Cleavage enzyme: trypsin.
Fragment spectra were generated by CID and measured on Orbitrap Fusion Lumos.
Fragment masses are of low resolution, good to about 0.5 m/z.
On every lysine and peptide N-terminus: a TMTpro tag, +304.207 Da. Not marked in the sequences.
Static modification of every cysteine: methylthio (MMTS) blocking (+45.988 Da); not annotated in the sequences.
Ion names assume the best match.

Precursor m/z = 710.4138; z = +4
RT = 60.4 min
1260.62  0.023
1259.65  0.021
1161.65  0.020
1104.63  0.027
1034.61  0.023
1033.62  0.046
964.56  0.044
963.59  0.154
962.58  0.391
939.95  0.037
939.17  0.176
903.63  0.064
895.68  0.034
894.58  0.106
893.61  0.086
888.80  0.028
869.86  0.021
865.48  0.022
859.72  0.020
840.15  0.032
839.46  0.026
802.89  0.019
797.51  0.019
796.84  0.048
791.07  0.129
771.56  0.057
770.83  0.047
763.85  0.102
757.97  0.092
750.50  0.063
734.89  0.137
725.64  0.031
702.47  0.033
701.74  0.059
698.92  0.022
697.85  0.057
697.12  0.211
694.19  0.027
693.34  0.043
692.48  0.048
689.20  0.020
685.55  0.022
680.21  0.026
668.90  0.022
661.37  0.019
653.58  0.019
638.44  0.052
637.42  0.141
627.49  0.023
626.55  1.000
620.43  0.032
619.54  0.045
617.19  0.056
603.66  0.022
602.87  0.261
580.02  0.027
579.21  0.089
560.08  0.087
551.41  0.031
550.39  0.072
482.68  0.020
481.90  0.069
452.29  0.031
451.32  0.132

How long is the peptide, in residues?
20 residues in total.

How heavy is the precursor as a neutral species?
M = (m/z − 1.00728) × 4 = 2837.626 Da.

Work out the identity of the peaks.
451.32 = y1; 452.29 = y1 isotope; 550.39 = y2; 551.41 = y2 isotope; 560.08 = b11+++; 579.21 = b12+++; 602.87 = b13+++; 626.55 = b14+++; 637.42 = y3; 638.44 = y3 isotope; 668.90 = b8++; 697.12 = b16+++; 734.89 = b17+++; 750.50 = y4; 763.85 = b18+++ or y17-H2O+++; 839.46 = b11++; 865.48 = y5; 894.58 = b13-H2O++; 903.63 = b13++; 939.17 = b14++; 962.58 = y6; 963.59 = y6 isotope; 1033.62 = y7; 1034.61 = y7 isotope; 1104.63 = y8; 1161.65 = y9

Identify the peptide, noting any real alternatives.
GGLKGSEVGFHGAAPDISVK
Certainty: 0.99
Alternative assignments: none in contention